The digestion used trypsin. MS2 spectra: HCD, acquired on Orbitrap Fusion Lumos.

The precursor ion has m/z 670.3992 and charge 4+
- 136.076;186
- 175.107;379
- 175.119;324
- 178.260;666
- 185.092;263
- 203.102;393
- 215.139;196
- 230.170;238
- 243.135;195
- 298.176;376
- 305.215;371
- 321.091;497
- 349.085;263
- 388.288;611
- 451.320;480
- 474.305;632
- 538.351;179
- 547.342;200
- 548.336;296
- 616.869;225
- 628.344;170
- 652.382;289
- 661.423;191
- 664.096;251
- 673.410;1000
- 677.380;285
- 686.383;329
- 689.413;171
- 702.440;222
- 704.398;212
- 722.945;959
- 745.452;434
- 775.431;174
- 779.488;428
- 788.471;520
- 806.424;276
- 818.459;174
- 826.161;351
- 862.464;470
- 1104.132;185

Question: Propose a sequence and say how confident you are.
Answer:
* TTIEEDK(+304.21)IVLK(+304.21)NPDLSVR - 99%

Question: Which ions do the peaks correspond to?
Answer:
a2	175.107
y1	175.119
b2-H2O	185.092
b2	203.102
internal-TI	215.139
internal-IE	243.135
b3-H2O	298.176
whole tag	305.215
y4	474.305
internal-DK(+304.21)	548.336
y8++	616.869
internal-DK(+304.21)I	661.423
y12+++	664.096
y9++	673.410
internal-EDK(+304.21)	677.380
y6	686.383
y13+++	702.440
y10++	722.945
y14+++	745.452
y11++	779.488
y15+++	788.471
internal-EEDK(+304.21)	806.424
y16+++	826.161

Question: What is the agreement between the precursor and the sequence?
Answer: Taking 670.3951 as the calculated m/z, the error equals +6.2 ppm.